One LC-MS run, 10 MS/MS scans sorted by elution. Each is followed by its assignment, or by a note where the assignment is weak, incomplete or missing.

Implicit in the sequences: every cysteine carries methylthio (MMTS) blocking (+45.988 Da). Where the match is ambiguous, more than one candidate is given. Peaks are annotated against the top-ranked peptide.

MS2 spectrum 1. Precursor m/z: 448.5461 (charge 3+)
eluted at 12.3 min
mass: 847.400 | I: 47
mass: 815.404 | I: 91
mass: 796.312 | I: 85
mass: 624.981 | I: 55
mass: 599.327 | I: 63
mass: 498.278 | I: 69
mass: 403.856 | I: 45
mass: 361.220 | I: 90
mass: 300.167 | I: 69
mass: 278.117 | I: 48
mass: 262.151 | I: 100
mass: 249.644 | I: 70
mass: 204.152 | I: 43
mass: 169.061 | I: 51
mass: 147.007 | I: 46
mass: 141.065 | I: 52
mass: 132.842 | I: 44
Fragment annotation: b2-NH3 169.061; y4++ 249.644; y2 262.151; y5++ 300.167; y3 361.220; y4 498.278; y5 599.327; y7 815.404
ID: ANTQNTDTHVSR (prob. 90%)
Calculated mass: 1342.6226 Da | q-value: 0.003

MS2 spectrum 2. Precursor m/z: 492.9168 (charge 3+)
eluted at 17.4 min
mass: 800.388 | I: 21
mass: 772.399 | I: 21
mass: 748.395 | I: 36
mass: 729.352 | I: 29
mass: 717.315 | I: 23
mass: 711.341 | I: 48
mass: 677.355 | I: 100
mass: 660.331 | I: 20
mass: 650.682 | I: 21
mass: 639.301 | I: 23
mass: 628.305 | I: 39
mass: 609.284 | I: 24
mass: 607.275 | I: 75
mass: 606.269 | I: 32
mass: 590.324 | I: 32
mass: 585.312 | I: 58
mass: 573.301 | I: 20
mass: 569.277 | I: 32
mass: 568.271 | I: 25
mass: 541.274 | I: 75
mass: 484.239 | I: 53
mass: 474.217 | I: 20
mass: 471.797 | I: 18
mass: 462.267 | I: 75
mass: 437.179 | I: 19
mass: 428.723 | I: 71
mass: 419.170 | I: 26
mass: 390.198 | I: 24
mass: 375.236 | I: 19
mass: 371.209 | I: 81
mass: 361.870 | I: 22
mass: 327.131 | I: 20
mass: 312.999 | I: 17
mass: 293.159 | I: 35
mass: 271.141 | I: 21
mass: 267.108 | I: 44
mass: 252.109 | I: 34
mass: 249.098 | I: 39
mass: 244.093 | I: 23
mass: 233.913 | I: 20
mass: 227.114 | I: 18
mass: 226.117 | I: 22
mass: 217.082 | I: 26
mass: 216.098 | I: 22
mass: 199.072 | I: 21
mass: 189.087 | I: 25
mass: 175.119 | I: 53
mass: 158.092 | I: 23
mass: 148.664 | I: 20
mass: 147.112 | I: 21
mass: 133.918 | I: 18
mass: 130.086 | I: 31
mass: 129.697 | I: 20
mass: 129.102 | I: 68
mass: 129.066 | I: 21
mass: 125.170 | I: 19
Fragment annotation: y1-NH3 158.092; y1 175.119; b2-NH3 227.114; b5++ 271.141; y3 375.236; y4 462.267; b5 541.274; y5-NH3 573.301; y5 590.324; b6 628.305; y6-NH3 660.331; y6 677.355; b7-H2O 711.341; b7 729.352; y7 748.395; a8 772.399; b8 800.388
ID: SRPAESTASQSTVR (prob. 99%)
Calculated mass: 1475.7328 Da | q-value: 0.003

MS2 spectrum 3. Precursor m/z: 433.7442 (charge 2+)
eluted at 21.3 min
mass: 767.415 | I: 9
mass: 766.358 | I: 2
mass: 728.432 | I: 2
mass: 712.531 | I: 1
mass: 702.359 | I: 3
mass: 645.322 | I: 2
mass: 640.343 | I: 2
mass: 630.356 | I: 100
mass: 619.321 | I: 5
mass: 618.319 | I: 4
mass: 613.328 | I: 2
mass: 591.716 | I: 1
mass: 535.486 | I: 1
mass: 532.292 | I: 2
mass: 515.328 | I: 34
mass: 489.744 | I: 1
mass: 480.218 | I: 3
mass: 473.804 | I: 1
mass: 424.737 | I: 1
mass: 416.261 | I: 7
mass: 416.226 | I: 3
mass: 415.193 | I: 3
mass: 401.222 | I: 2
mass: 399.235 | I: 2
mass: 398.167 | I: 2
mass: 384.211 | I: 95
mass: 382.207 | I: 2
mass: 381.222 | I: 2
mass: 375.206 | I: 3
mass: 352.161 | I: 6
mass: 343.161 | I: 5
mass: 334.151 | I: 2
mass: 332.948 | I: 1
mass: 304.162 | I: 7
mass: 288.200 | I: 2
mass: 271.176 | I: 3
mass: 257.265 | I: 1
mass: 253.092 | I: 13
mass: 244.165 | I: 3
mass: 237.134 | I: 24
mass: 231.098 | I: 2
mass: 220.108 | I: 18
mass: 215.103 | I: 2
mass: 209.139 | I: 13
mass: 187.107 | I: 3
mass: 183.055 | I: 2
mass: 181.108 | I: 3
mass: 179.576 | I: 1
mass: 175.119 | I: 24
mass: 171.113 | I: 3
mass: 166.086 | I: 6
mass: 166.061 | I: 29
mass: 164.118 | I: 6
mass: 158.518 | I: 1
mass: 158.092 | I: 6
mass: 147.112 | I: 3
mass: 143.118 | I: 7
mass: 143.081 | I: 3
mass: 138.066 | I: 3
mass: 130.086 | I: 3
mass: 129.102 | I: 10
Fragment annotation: y1-NH3 158.092; y1 175.119; internal-DV-CO 187.107; a2 209.139; internal-DV 215.103; b2 237.134; internal-HD 253.092; y2-NH3 271.176; y2 288.200; b3-H2O 334.151; internal-DVQ 343.161; b3 352.161; y6-H2O++ 375.206; y6++ 384.211; y3-NH3 399.235; y3 416.261; prec-H2O++ 424.737; internal-HDVQ 480.218; y4 515.328; y5-NH3 613.328; y5 630.356; y6 767.415
ID: VHDVQIR (prob. 99%)
Calculated mass: 865.4770 Da | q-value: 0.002

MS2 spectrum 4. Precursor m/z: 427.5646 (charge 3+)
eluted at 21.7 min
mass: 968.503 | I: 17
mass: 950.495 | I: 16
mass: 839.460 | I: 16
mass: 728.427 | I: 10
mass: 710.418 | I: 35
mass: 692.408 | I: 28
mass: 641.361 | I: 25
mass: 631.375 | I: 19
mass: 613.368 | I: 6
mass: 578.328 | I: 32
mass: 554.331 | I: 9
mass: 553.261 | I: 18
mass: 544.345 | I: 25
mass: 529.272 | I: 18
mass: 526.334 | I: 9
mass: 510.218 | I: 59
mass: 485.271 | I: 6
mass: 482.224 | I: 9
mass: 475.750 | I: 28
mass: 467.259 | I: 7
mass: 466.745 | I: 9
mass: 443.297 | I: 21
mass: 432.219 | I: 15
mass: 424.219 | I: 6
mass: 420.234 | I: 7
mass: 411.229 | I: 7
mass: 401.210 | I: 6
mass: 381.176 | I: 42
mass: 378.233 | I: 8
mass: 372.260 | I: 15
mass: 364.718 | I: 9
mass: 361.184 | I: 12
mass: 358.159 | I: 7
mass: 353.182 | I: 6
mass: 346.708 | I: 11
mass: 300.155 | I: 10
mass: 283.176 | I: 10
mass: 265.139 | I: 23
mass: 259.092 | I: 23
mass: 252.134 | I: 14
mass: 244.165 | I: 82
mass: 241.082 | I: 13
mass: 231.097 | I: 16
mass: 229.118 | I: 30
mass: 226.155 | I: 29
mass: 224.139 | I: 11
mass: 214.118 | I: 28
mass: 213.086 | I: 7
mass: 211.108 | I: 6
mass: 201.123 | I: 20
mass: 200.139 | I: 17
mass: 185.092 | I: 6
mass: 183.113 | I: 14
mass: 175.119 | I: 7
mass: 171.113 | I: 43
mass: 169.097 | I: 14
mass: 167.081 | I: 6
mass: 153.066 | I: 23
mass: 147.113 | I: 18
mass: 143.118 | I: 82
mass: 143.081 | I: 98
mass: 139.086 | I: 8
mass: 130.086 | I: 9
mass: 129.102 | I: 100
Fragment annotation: y1-H2O 129.102; y1-NH3 130.086; b2 143.081; y1 147.113; b3 214.118; y2-H2O 226.155; y2 244.165; internal-AVE 300.155; y7++ 364.718; y3 372.260; y8-H2O++ 411.229; y8++ 420.234; b5-H2O 424.219; y4 443.297; y9-H2O++ 475.750; internal-PSTAK 485.271; y5-H2O 526.334; y5 544.345; b6 553.261; y6-H2O 613.368; y6 631.375; y7-H2O 710.418; y7 728.427; y8 839.460; y9-H2O 950.495; y9 968.503
ID: AAAVEE(-18.01)PSTAKPK (prob. 80%); else AAAVE(-18.01)EPSTAKPK (prob. 5%)
Positional isomers that this scan does not fully resolve.

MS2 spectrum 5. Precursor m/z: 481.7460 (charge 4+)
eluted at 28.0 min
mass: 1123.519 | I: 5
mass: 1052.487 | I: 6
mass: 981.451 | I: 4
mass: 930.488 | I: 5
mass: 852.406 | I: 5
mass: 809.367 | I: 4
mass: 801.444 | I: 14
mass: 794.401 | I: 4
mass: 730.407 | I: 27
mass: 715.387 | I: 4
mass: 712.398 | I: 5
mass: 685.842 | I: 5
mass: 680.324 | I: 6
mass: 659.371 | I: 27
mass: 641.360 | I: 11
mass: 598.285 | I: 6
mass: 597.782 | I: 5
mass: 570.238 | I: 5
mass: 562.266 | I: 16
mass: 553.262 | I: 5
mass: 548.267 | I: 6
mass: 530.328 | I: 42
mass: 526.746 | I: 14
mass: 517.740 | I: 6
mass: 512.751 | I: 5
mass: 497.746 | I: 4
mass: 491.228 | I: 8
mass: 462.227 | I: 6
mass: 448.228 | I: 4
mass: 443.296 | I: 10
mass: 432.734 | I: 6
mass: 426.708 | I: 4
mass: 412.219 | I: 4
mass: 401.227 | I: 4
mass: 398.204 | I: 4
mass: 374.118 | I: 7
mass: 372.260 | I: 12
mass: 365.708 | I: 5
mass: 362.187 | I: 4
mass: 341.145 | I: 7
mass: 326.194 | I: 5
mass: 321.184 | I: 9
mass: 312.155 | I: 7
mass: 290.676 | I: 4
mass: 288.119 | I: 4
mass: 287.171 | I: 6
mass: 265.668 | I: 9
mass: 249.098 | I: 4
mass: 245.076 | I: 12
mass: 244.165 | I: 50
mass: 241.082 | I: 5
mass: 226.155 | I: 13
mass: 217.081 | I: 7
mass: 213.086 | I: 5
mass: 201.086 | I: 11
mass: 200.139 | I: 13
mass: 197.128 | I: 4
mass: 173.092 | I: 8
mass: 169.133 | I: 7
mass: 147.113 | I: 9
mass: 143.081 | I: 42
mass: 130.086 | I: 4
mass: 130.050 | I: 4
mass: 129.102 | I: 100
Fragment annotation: y1-H2O 129.102; y1-NH3 130.086; b2 143.081; y1 147.113; internal-PV-CO 169.133; internal-EA-CO 173.092; internal-PV 197.128; internal-AK 200.139; internal-EA 201.086; internal-T(-18.01)E 213.086; internal-ES 217.081; y2-H2O 226.155; y2 244.165; internal-DE 245.076; y5++ 265.668; internal-SAK 287.171; internal-AES 288.119; internal-PVD 312.155; y6-H2O++ 321.184; y7++ 365.708; y3 372.260; internal-DEE 374.118; y8++ 401.227; internal-AT(-18.01)EK 412.219; y4 443.296; b10++ 497.746; y5 530.328; b11-H2O++ 553.262; b11++ 562.266; internal-PVDEE 570.238; b12++ 597.782; b12++ 13C 598.285; y6-H2O 641.360; y6 659.371; y13++ 685.842; y7-H2O 712.398; y7 730.407; y8 801.444; y9 930.488; b11 1123.519
ID: AAAT(-18.01)EKPVDEEAAESAKPK (prob. 50%); else AAATE(-18.01)KPVDEEAAESAKPK (prob. 30%); else none of these (prob. 20%)
Positional isomers that this scan does not fully resolve.

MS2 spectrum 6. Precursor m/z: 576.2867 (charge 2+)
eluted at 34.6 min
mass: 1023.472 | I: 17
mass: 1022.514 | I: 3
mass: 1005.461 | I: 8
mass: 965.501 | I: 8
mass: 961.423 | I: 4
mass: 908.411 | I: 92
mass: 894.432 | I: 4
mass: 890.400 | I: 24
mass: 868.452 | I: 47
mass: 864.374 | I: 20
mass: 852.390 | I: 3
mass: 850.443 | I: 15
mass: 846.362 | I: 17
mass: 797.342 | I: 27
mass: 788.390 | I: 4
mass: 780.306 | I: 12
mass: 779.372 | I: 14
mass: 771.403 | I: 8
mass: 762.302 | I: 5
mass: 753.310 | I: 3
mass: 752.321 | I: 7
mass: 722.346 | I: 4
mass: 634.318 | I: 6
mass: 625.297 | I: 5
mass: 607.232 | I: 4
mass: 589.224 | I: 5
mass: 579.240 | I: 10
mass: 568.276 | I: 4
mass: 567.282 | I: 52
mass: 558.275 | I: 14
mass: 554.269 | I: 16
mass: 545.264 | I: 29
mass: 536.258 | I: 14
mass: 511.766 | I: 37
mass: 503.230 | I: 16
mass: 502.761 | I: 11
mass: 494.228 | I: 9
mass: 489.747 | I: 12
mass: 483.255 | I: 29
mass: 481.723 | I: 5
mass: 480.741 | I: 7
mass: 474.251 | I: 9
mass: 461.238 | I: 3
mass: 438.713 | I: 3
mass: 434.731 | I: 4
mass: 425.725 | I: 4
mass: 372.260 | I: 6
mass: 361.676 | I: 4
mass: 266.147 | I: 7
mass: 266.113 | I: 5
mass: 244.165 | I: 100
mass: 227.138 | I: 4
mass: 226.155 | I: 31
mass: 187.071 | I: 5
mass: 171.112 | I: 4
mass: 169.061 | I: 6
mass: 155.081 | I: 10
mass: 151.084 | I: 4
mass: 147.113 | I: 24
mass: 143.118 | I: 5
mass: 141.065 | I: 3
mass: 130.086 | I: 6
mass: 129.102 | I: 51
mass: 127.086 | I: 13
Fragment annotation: internal-GP-CO 127.086; y1-H2O 129.102; y1-NH3 130.086; y1 147.113; internal-GP 155.081; b2-H2O 169.061; b2 187.071; y2-H2O 226.155; y2-NH3 227.138; y2 244.165; b3-H2O 266.113; y3 372.260; y7-H2O++ 425.725; y7++ 434.731; y8-H2O++ 474.251; y8++ 483.255; b9-H2O++ 494.228; y9-H2O++ 502.761; b9++ 503.230; y9++ 511.766; prec-H2O++ 567.282; internal-PTFE(+21.98)K 625.297; internal-PPTFE(+21.98)K 722.346; b7-H2O 762.302; y6 771.403; y7-H2O 850.443; y7 868.452; b8-H2O 890.400; b8 908.411; y8 965.501; b9 1005.461
ID: EGPPTFEKPK with a sodium ion in place of a proton (+21.982 Da); the site is not settled (prob. 90%)

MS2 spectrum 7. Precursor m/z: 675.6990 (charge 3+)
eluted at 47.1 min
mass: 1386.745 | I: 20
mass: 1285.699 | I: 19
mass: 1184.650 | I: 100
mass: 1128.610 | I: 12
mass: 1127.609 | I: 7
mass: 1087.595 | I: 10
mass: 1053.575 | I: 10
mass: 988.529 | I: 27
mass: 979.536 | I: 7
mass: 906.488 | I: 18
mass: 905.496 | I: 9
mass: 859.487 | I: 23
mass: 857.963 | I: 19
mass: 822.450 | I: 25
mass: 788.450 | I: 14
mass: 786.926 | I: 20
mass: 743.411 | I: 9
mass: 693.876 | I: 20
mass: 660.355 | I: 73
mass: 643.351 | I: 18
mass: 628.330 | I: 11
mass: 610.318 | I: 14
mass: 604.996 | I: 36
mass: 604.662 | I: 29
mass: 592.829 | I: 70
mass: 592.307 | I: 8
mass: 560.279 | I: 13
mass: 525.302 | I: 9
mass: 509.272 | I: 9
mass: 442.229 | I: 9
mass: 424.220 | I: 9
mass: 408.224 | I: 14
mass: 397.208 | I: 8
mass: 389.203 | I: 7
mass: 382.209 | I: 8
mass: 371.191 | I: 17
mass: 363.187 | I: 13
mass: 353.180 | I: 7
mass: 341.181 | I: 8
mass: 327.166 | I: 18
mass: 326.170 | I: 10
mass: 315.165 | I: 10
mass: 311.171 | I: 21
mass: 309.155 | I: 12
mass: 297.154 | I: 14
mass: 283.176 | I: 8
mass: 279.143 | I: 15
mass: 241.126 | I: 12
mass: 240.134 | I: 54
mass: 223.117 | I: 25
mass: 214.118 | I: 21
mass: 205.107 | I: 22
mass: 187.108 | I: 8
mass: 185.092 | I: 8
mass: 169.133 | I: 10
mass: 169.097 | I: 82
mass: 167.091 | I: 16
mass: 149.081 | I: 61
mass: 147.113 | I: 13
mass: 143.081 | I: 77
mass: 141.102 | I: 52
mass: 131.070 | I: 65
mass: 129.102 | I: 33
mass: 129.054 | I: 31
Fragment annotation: y1-H2O 129.102; internal-AP-CO 141.102; b2 143.081; y1 147.113; internal-AP 169.097; internal-SV 187.108; b3 214.118; y4-NH3++ 223.117; internal-AAP 240.134; a4 283.176; b4 311.171; internal-PVE 326.170; internal-PAAS 327.166; y3 363.187; b5 382.209; internal-SVTT 389.203; internal-PVEA 397.208; internal-PVEAK 525.302; y11++ 592.829; y18+++ 604.662; y18+++ 13C 604.996; y12++ 643.351; y6 660.355; y13++ 693.876; y14++ 743.411; y15++ 786.926; y7 788.450; y16++ 822.450; y17++ 857.963; y8 859.487; y18++ 906.488; y9 988.529; y10 1087.595; y11 1184.650; y12 1285.699; y13 1386.745
ID: AAAPAASVTTPVEAKPTVSEK (prob. 99%)
Calculated mass: 2024.0790 Da | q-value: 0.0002 | Protein: CRAL-TRIO domain-containing protein (AXG93_725s1190, A0A176WE05)

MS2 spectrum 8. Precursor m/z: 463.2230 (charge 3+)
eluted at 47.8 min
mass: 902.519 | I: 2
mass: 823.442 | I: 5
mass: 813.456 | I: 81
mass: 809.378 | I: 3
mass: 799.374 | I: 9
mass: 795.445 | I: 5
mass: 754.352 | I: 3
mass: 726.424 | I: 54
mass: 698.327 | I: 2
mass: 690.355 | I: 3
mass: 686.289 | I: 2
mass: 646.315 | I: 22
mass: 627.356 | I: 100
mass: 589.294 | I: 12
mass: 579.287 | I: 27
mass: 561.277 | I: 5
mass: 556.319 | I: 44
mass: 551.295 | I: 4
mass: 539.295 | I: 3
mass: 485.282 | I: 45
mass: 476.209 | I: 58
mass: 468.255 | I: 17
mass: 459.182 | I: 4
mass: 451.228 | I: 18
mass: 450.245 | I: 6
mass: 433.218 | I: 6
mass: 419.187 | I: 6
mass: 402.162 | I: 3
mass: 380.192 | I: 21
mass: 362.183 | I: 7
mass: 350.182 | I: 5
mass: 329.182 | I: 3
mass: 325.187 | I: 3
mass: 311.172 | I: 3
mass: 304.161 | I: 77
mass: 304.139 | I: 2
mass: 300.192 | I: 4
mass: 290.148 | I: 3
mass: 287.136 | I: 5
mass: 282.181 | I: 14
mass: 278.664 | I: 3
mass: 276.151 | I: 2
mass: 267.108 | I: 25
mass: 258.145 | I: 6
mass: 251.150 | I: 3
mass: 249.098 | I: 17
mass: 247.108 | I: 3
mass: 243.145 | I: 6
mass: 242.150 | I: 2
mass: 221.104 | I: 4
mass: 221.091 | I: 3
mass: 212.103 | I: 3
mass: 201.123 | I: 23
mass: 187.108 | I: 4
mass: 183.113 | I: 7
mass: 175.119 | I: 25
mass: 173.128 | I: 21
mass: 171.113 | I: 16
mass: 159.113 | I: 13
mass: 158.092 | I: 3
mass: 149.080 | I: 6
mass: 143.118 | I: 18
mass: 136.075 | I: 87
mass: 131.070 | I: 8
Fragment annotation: Y immonium 136.075; internal-GL-CO 143.118; y1-NH3 158.092; internal-GL 171.113; y1 175.119; internal-YG 221.091; b2-H2O 249.098; internal-HI 251.150; b2 267.108; y2-NH3 287.136; b5++ 290.148; y2 304.161; b3-H2O 362.183; b3 380.192; y3-NH3 402.162; y3 419.187; b4-H2O 433.218; internal-HIAQ 450.245; b4 451.228; y4-NH3 459.182; y4 476.209; a5 551.295; y10++ 561.277; b5 579.287; y5 589.294; y6 646.315; b7 799.374; y7 809.378
ID: EHIAQYGLGN(+0.98)ER (prob. 99%)
Calculated mass: 1386.6528 Da | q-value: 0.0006

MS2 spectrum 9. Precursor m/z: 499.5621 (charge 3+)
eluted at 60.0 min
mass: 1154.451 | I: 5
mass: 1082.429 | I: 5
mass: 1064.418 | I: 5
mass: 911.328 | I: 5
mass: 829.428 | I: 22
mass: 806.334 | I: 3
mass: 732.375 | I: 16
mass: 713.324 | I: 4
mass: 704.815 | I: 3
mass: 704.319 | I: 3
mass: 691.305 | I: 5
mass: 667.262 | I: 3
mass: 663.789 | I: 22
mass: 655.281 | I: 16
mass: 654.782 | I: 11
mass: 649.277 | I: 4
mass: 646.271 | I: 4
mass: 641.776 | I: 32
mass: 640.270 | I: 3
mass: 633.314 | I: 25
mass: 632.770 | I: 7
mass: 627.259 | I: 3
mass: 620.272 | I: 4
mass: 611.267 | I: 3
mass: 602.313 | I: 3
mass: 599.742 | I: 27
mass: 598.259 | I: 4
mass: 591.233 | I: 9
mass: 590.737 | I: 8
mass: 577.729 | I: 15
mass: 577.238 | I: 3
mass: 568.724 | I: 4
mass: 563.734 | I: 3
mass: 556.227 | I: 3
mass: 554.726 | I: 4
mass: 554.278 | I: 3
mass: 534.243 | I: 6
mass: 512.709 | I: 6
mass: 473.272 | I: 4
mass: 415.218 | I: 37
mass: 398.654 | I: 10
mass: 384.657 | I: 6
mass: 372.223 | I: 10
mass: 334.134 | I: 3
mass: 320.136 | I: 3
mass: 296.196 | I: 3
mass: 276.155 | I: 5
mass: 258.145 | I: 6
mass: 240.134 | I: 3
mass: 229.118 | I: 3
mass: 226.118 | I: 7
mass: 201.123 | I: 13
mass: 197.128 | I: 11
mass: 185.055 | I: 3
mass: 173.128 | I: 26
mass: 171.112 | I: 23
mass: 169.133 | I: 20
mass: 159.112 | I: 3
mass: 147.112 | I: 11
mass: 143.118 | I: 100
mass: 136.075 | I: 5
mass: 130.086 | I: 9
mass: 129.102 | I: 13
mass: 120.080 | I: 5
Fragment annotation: y1-H2O 129.102; y1-NH3 130.086; a2 143.118; y1 147.112; b2 171.112; b3-H2O 240.134; b3 258.145; y3 372.223; y4 473.272; y9-H2O++ 554.726; y9++ 563.734; y5 602.313; y10-H2O++ 611.267; y10++ 620.272; y11-H2O++ 654.782; y11-NH3++ 655.281; y11++ 663.789; b6 667.262; y12-H2O++ 704.319; y12-NH3++ 704.815; y12++ 713.324
ID: AVSIEEEVETPQK with a calcium ion in place of two protons (+37.947 Da) (unlocalised) (prob. 90%)
Protein: Nucleolar protein 56 (AXG93_2415s1090, A0A176VUP9)

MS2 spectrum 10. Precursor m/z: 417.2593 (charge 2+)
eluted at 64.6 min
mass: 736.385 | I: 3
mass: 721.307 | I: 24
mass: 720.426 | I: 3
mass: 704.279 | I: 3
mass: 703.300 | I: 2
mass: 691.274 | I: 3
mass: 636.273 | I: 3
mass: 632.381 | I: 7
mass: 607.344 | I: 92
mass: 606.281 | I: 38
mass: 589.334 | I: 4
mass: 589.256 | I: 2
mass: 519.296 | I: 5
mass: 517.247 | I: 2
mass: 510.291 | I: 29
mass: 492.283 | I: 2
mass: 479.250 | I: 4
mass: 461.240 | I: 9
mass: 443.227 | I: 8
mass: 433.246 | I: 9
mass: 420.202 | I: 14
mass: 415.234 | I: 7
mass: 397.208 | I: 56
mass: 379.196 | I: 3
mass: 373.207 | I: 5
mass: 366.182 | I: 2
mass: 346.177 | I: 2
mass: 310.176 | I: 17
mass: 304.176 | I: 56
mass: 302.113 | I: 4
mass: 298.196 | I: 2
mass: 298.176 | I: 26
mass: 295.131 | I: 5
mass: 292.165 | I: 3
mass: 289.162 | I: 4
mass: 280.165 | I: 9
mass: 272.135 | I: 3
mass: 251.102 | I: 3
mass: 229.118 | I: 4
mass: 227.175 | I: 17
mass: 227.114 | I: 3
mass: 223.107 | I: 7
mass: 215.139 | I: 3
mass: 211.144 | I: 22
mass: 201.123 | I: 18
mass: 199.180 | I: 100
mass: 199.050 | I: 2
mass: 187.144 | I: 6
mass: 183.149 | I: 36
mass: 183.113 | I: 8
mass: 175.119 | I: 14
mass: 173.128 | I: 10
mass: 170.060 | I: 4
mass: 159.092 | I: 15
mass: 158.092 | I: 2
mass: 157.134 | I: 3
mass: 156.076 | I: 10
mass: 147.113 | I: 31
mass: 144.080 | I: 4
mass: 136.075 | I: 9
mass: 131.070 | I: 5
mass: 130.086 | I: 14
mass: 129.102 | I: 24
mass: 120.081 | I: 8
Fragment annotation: y1-H2O 129.102; y1-NH3 130.086; Y immonium 136.075; y1 147.113; internal-LS-CO 173.128; internal-LS-H2O 183.113; internal-LP-CO 183.149; a2 199.180; internal-LS 201.123; internal-LP 211.144; internal-SY-CO 223.107; b2 227.175; internal-SY 251.102; internal-PLS-H2O 280.165; y2-H2O 292.165; internal-PLS 298.176; y5++ 304.176; y2 310.176; y3-H2O 379.196; y3 397.208; internal-PLSY 461.240; y4-H2O 492.283; y4 510.291; y5-H2O 589.334; y5 607.344; y6 720.426
ID: LLPLSYK (prob. 99%)
Calculated mass: 832.5058 Da | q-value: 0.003 | Protein: Ribosomal protein L13a (AXG93_406s1550, A0A176VC95)

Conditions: Derived from Marchantia polymorpha. Proteolysis: trypsin. The fragmentation method was HCD, and the measurements were made on Orbitrap Exploris 480.